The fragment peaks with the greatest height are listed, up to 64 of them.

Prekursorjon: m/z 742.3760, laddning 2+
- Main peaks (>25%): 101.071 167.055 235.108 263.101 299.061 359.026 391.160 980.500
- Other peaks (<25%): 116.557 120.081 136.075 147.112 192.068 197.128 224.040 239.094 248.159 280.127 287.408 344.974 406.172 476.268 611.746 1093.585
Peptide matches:
1. DFQIGYNAVDLTK (almost certain, 99%)
Modifications: none
Calculated monoisotopic mass: 1482.7355 Da
Precursor error: +1.3 ppm
Protein: Uncharacterized protein YnbB (ynbB, P94479)
Organism: Bacillus subtilis
Fragment annotation: y1+ (147.112), y2+ (248.159), y4+ (476.268), y9+ (980.500), y10+ (1093.585), b2+ (263.101), b3+ (391.160), a2+ (235.108), int(GYNA) (406.172), imm(Q) (101.071), imm(F) (120.081), imm(Y) (136.075)

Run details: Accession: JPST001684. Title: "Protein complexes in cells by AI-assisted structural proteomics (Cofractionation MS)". The sample material stems from Bacillus subtilis subsp. subtilis str. 168. The sample: strain: 168. enzyme=trypsin. Mass spectrometer used: Q Exactive.